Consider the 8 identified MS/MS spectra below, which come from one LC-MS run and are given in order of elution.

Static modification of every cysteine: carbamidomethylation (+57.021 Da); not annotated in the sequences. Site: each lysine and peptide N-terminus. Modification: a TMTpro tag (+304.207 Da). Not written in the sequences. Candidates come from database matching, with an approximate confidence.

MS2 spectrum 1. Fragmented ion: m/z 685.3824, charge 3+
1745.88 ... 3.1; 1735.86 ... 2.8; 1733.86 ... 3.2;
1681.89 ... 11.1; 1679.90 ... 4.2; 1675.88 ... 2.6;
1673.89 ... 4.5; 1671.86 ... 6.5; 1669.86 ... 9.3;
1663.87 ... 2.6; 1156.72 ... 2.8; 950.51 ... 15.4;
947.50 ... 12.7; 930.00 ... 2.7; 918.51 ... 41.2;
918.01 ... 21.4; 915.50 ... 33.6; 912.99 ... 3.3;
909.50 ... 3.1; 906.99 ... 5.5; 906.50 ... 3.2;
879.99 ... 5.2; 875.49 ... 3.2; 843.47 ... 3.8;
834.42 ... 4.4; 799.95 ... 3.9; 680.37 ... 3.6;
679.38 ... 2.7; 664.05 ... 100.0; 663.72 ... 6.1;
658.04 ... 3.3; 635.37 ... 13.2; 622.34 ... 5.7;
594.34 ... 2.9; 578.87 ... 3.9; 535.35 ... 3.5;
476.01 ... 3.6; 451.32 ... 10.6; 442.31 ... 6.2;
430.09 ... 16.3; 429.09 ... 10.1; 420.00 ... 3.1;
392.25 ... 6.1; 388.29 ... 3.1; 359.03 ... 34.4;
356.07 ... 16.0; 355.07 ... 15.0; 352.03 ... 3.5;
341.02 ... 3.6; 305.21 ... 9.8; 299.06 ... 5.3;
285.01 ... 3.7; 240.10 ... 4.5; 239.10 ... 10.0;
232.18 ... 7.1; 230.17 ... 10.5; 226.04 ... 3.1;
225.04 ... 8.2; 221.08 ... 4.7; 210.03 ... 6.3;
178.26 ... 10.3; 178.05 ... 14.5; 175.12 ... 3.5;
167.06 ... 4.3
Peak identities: 451.32 is y1 +K | 442.31 is y2²⁺ +K | 535.35 is y4²⁺ +GE | 1156.72 is y5 +S | 578.87 is y5²⁺ | 392.25 is b1 +S | 622.34 is b3 +TE | 834.42 is b5-CH4SO | 594.34 is a3 | 664.05 is precursor-CH4SO³⁺ | 679.38 is precursor-H2O³⁺ | 305.21 is whole tag
Suggested sequence: STEM[+15.9949]ESGEKK
Reliability: 90%
Mods: oxidation on M4
Monoisotopic mass: 2053.1183 Da
Backbone bonds with an ion: 6 of 9
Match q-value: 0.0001
Protein match: Titin (Ttn, A2ASS6)
Protein's organism: Mus musculus
Observed mass: 2053.125 Da

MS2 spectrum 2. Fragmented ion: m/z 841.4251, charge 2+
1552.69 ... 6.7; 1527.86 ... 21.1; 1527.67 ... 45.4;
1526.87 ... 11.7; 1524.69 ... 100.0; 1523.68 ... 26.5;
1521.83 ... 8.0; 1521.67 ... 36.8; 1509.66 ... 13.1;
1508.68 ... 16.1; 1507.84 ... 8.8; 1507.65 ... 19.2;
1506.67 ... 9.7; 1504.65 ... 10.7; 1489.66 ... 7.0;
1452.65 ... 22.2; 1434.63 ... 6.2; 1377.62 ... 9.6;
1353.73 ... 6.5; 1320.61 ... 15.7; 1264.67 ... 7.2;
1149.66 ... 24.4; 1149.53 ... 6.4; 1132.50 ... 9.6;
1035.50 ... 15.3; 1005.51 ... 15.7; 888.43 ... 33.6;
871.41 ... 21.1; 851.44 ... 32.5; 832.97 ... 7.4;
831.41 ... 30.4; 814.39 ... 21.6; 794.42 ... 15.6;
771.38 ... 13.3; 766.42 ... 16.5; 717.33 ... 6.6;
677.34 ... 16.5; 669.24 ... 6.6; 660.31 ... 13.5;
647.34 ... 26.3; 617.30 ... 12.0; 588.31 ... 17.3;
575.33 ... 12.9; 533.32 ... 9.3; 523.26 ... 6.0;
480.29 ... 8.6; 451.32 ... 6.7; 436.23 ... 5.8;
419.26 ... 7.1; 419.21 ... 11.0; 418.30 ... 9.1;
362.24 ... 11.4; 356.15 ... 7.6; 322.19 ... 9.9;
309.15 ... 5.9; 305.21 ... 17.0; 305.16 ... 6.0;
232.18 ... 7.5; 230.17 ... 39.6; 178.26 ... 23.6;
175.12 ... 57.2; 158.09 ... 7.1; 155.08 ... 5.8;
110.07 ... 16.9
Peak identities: 175.12 is y1 +R | 322.19 is y2 +F | 436.23 is y3 +N | 523.26 is y4 +S | 677.34 is y6 +PG | 831.41 is y8 +PG | 888.43 is y9 +G | 1035.50 is y10 +F | 1149.53 is y11 +N | 1320.61 is y14 +GGG | 362.24 is b1 +G | 419.26 is b2 +G | 647.34 is b5 +GGN | 794.42 is b6 +F | 851.44 is b7 +G | 1005.51 is b9 +PG | 158.09 is y1-NH3 | 305.16 is y2-NH3 | 419.21 is y3-NH3 | 660.31 is y6-NH3 | 717.33 is y7-NH3 | 814.39 is y8-NH3 | 871.41 is y9-NH3 | 1132.50 is y11-NH3 | 766.42 is a6 | 309.15 is int. GPGP | 356.15 is int. PGSN | 305.21 is whole tag
Suggested sequence: GGGGNFGPGPGSNFR
Reliability: 99%
Mods: only the fixed ones
Monoisotopic mass: 1680.8293 Da
Backbone bonds with an ion: 11 of 14
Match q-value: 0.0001
Protein match: Heterogeneous nuclear ribonucleoproteins A2/B1 (Hnrnpa2b1, O88569)
Protein's organism: Mus musculus
Observed mass: 1680.836 Da

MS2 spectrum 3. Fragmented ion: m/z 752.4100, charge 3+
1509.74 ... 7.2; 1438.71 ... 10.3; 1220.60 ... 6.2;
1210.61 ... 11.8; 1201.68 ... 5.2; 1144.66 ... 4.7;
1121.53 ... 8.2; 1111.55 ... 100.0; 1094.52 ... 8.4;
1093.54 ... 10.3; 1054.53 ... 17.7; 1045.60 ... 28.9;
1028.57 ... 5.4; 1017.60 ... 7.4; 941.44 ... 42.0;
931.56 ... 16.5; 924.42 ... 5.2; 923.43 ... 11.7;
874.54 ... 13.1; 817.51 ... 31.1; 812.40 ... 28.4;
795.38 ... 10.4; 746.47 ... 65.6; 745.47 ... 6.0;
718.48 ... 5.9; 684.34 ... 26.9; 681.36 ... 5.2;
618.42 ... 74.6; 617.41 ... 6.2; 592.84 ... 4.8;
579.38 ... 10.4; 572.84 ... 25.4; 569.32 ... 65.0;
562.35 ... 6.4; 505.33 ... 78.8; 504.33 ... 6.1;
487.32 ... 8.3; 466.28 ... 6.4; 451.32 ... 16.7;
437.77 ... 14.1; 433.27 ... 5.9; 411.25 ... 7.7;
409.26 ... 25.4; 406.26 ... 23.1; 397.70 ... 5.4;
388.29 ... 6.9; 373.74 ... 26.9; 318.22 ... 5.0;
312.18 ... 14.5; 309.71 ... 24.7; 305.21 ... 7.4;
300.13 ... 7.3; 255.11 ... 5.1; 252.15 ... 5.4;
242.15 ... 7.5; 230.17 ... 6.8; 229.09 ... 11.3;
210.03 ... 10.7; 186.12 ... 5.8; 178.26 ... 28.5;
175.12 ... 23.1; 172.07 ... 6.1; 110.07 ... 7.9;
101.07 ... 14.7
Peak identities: 175.12 is y1 +R | 312.18 is y2 +H | 411.25 is y3 +V | 569.32 is y5 +GT | 684.34 is y6 +D | 812.40 is y7 +Q | 941.44 is y8 +E | 1054.53 is y9 +L | 1111.55 is y10 +G | 1210.61 is y11 +V | 1438.71 is y14 +GGN | 1509.74 is y15 +A | 406.26 is b1 +T | 505.33 is b2 +V | 618.42 is b3 +L | 746.47 is b4 +Q | 817.51 is b5 +A | 874.54 is b6 +G | 931.56 is b7 +G | 1045.60 is b8 +N | 1144.66 is b9 +V | 1201.68 is b10 +G | 795.38 is y7-NH3 | 397.70 is y7-H2O²⁺ | 923.43 is y8-H2O | 924.42 is y8-NH3 | 1093.54 is y10-H2O | 1094.52 is y10-NH3 | 487.32 is b2-H2O | 1028.57 is b8-NH3 | 718.48 is a4 | 1017.60 is a8 | 172.07 is int. GN | 229.09 is int. GGN | 242.15 is int. LQ | 300.13 is int. AGGN | 101.07 is immonium Q | 110.07 is immonium H | 305.21 is whole tag
Suggested sequence: TVLQAGGNVGLEQDGTVHR
Reliability: 99%
Mods: only the fixed ones
Monoisotopic mass: 2254.1990 Da
Backbone bonds with an ion: 17 of 18
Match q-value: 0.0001
Protein match: Obscurin (Obscn, A2AAJ9)
Protein's organism: Mus musculus
Observed mass: 2254.208 Da

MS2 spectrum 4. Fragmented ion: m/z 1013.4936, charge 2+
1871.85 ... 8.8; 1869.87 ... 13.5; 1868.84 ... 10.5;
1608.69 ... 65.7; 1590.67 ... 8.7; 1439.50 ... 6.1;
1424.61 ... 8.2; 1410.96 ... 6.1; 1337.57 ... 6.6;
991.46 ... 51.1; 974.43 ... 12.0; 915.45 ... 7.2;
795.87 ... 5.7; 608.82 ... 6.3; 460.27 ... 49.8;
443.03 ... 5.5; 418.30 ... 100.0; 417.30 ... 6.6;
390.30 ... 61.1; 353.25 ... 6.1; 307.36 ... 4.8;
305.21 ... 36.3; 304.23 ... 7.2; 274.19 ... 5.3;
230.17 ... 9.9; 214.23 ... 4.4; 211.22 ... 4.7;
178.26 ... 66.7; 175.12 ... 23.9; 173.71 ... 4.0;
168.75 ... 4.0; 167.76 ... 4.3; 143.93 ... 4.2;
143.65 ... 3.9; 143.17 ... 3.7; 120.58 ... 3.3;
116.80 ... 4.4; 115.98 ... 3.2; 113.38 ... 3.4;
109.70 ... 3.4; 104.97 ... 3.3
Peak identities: 175.12 is y1 +R | 274.19 is y2 +V | 460.27 is y3 +W | 991.46 is y9 | 1337.57 is y13 | 1424.61 is y14 +S | 1608.69 is y16 +PS | 418.30 is b1 +L | 974.43 is y9-NH3 | 1590.67 is y16-H2O | 390.30 is a1 | 305.21 is whole tag
Suggested sequence: LPSSSSGDQSGSGDWVR
Reliability: 90%
Mods: only the fixed ones
Monoisotopic mass: 2024.9724 Da
Backbone bonds with an ion: 7 of 16
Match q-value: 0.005
Observed mass: 2024.973 Da

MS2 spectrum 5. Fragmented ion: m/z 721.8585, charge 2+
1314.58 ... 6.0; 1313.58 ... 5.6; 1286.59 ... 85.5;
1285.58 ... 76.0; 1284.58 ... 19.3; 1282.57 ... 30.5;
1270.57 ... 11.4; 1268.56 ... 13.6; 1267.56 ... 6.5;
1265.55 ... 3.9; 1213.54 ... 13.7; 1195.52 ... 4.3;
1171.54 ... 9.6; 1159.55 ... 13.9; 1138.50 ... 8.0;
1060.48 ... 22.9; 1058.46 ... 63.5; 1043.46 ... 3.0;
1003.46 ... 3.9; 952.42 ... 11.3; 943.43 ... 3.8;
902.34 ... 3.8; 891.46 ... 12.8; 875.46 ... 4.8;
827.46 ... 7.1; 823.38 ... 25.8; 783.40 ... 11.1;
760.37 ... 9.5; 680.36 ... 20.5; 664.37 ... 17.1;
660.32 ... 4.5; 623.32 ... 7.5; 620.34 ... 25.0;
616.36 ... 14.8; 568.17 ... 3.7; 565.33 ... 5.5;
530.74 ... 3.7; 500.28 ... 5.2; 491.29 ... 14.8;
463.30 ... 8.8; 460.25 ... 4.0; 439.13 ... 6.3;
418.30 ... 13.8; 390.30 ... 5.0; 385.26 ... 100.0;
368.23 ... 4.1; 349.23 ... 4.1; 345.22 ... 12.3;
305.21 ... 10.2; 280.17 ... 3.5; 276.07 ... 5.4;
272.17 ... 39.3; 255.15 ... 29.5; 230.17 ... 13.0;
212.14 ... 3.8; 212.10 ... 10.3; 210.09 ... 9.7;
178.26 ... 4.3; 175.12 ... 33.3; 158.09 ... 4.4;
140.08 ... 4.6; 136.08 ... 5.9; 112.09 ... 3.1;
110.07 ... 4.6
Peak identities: 175.12 is y1 +R | 272.17 is y2 +P | 385.26 is y3 +I | 500.28 is y4 +D | 660.32 is y5 +C | 823.38 is y6 +Y | 952.42 is y7 +E | 491.29 is b1 +W | 620.34 is b2 +E | 783.40 is b3 +Y | 943.43 is b4 +C | 1058.46 is b5 +D | 1171.54 is b6 +I | 158.09 is y1-NH3 | 255.15 is y2-NH3 | 368.23 is y3-NH3 | 463.30 is a1 | 276.07 is int. CD | 439.13 is int. YCD | 568.17 is int. EYCD | 112.09 is immonium R-NH3 | 136.08 is immonium Y | 305.21 is whole tag
Suggested sequence: WEYCDIPR
Reliability: 99%
Mods: only the fixed ones
Monoisotopic mass: 1441.6985 Da
Backbone bonds with an ion: 7 of 7
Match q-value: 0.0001
Protein match: Plasminogen (Plg, P20918)
Protein's organism: Mus musculus
Observed mass: 1441.702 Da
Probable co-eluting peptide: IM[+15.9949]DPNIVGNEHYDVAR, charge 3, m/z 721.70; its peaks: 345.22 is y3 | 460.25 is y4 | 565.33 is b2 | 623.32 is y5 | 680.36 is b3 | 760.37 is y6 | 891.46 is b5 | 1003.46 is y8 | 1060.48 is y9 | 1159.55 is y10

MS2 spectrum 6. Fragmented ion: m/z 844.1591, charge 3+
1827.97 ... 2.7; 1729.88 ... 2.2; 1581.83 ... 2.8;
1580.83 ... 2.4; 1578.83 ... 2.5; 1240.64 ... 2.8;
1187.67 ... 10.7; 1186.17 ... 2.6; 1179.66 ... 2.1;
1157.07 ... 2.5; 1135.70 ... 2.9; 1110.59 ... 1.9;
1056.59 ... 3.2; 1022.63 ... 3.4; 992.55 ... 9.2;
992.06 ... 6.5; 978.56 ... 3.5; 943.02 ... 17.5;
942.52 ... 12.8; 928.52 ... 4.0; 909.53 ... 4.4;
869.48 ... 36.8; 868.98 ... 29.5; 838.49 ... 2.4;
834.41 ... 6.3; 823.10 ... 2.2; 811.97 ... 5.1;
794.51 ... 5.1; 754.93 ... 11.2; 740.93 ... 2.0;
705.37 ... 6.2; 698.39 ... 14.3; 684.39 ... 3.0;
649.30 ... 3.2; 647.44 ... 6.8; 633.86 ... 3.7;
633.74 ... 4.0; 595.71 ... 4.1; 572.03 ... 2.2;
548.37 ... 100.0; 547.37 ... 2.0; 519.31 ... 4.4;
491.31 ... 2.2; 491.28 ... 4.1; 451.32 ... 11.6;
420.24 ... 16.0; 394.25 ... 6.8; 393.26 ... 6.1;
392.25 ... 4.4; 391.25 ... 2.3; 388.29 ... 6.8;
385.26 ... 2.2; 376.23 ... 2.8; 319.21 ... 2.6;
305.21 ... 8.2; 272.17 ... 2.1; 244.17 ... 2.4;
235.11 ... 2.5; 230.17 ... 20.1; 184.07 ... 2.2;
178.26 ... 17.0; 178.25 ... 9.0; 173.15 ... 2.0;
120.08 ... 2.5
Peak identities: 451.32 is y1 +K | 548.37 is y2 +P | 647.44 is y3 +V | 794.51 is y4 +F | 1022.63 is y6 +LD | 1135.70 is y7 +L | 420.24 is b1 +D | 519.31 is b2 +V | 705.37 is b4 +GE | 834.41 is b5 +E | 633.86 is b6²⁺ +K | 698.39 is b7²⁺ +E | 754.93 is b8²⁺ +L | 868.98 is b10²⁺ +LD | 942.52 is b11²⁺ +F | 992.06 is b12²⁺ +V | 392.25 is a1 | 491.31 is a2 | 838.49 is precursor-NH3³⁺ | 120.08 is immonium F | 305.21 is whole tag | 869.48 is b10²⁺ iso1 | 943.02 is b11²⁺ iso1 | 992.55 is b12²⁺ iso1
Suggested sequence: DVGEEKELLDFVPK
Reliability: 99%
Mods: only the fixed ones
Monoisotopic mass: 2529.4512 Da
Backbone bonds with an ion: 11 of 13
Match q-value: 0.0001
Protein match: Ankyrin-1 (Ank1, Q02357)
Protein's organism: Mus musculus
Observed mass: 2529.455 Da

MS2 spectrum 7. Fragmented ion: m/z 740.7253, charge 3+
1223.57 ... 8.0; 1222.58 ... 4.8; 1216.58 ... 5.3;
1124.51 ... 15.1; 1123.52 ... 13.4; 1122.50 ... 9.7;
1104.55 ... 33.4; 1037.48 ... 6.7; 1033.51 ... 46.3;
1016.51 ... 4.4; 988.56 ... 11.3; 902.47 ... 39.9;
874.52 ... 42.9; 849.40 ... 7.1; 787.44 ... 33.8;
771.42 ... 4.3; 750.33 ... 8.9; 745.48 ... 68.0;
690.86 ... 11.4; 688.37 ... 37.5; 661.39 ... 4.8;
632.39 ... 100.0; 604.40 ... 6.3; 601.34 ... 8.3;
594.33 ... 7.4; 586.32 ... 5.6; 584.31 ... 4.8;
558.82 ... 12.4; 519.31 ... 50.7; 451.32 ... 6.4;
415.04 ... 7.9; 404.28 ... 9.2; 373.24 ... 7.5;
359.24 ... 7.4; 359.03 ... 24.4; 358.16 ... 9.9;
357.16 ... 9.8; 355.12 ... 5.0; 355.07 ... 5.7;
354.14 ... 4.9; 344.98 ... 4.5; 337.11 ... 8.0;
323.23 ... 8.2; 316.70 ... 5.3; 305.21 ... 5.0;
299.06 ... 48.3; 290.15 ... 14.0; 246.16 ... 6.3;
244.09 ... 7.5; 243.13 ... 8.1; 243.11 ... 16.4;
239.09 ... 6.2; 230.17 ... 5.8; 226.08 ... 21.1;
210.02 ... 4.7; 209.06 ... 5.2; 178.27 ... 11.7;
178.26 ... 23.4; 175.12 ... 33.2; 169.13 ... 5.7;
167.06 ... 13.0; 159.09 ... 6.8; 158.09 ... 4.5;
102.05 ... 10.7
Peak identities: 175.12 is y1 +R | 246.16 is y2 +A | 359.24 is y3 +L | 601.34 is y5 +NQ | 688.37 is y6 +S | 787.44 is y7 +V | 902.47 is y8 +D | 1033.51 is y9 +M | 1104.55 is y10 +A | 404.28 is b1 +V | 519.31 is b2 +D | 632.39 is b3 +I | 745.48 is b4 +L | 874.52 is b5 +E | 988.56 is b6 +N | 158.09 is y1-NH3 | 584.31 is y5-NH3 | 604.40 is a3 | 226.08 is int. EN-H2O | 243.11 is int. NQ | 243.13 is int. LE | 244.09 is int. EN | 102.05 is immonium E | 305.21 is whole tag
Suggested sequence: VDILENQAMDVSNQLAR
Reliability: 99%
Mods: only the fixed ones
Monoisotopic mass: 2219.1541 Da
Backbone bonds with an ion: 15 of 16
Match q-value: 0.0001
Protein match: Glutathione S-transferase Mu 4 (Gstm4, Q8R5I6)
Protein's organism: Mus musculus
Observed mass: 2219.154 Da

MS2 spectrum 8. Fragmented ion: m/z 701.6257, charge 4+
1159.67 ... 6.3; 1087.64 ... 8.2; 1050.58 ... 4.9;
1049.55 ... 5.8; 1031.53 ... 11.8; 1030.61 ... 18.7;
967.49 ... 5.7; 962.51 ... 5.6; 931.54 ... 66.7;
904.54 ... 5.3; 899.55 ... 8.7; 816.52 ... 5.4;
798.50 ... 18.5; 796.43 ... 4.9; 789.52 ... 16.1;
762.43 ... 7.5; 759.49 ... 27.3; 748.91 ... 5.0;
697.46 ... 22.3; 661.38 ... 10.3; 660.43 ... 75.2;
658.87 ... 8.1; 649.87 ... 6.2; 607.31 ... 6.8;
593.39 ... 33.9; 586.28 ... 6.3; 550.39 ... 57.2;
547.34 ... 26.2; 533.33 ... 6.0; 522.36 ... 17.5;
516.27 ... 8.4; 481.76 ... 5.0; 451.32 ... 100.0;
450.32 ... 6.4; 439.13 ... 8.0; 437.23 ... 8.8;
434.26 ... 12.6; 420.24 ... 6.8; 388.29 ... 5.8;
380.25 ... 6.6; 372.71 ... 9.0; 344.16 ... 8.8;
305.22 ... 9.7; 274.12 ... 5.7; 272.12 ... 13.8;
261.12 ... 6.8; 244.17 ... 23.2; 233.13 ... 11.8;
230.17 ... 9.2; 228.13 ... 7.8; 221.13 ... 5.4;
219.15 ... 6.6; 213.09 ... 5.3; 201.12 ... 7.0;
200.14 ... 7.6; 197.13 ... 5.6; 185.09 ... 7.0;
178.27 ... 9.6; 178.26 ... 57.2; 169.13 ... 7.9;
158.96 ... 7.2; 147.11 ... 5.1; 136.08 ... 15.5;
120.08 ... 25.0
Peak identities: 451.32 is y1 +K | 522.36 is y2 +A | 593.39 is y3 +A | 789.52 is y5 +PV | 904.54 is y6 +D | 420.24 is b1 +D | 533.33 is b2 +L | 762.43 is b4 +QT | 962.51 is b6 +EA | 1049.55 is b7 +S | 1050.58 is y7-NH3 | 1031.53 is b7-H2O | 439.13 is int. CYD | 136.08 is immonium Y | 305.22 is whole tag
Suggested sequence: DLQTEASLDSVLCYDPVAAK
Reliability: 99%
Mods: only the fixed ones
Monoisotopic mass: 2802.4607 Da
Backbone bonds with an ion: 10 of 19
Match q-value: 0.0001
Protein match: Kelch-like protein 41 (Klhl41, A2AUC9)
Protein's organism: Mus musculus
Observed mass: 2802.474 Da
Probable co-eluting peptide: EILVGDVGQTVDDPYTTFVK, charge 4, m/z 701.89; its peaks: 547.34 is b2 | 550.39 is y2 | 660.43 is b3 | 697.46 is y3 | 759.49 is b4 | 798.50 is y4 | 816.52 is b5 | 899.55 is y5 | 931.54 is b6 | 1030.61 is b7 | 1087.64 is b8 | 1159.67 is y7

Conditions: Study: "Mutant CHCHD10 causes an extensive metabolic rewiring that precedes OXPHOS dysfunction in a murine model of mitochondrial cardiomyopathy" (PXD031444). Organism of origin: Mus musculus. Experimental condition: material: heart. Proteins were proteolysed with trypsin. The mass spectrometer used was Orbitrap Fusion Lumos, with HCD as the fragmentation method.